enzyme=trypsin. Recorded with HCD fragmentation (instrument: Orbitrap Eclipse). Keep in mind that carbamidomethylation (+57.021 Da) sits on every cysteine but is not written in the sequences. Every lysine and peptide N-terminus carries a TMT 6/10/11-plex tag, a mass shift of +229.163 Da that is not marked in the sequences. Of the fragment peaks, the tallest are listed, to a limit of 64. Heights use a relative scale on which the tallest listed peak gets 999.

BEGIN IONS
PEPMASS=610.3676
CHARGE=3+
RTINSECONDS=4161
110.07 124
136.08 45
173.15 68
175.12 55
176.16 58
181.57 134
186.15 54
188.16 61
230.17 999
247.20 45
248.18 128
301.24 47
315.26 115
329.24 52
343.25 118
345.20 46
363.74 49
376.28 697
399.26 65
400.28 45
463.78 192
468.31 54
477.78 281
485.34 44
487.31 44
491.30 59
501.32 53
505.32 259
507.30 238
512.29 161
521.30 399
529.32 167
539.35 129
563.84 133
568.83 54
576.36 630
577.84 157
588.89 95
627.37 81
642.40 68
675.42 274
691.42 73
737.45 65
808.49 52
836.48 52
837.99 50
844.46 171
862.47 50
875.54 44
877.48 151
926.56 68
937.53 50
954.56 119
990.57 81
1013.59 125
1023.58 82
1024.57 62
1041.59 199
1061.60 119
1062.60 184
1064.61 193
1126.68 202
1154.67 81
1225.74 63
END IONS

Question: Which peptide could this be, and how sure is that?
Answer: VRAPTAESLVAEK
Confidence in the match: confident, 99%

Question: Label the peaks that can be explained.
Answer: 230.17 intact tag, 301.24 a1, 329.24 b1, 376.28 y1, 468.31 b2-NH3, 477.78 b7^2, 485.34 b2, 487.31 y2-H2O, 505.32 y2, 512.29 b8-H2O^2, 521.30 b8^2, 539.35 b3-NH3, 568.83 b9-H2O^2, 576.36 y3, 577.84 b9^2, 627.37 b10^2, 675.42 y4, 737.45 b5-NH3, 808.49 b6-NH3, 875.54 y6, 926.56 a7, 937.53 b7-NH3, 954.56 b7, 1013.59 a8, 1023.58 b8-H2O, 1024.57 b8-NH3, 1041.59 b8, 1126.68 a9, 1154.67 b9
Further peaks fit a co-eluting peptide: LGELSDK [z=2] - 400.28 b2, 491.30 y2, 529.32 b3, 642.40 b4, 691.42 y4, 844.46 b6, 877.48 y6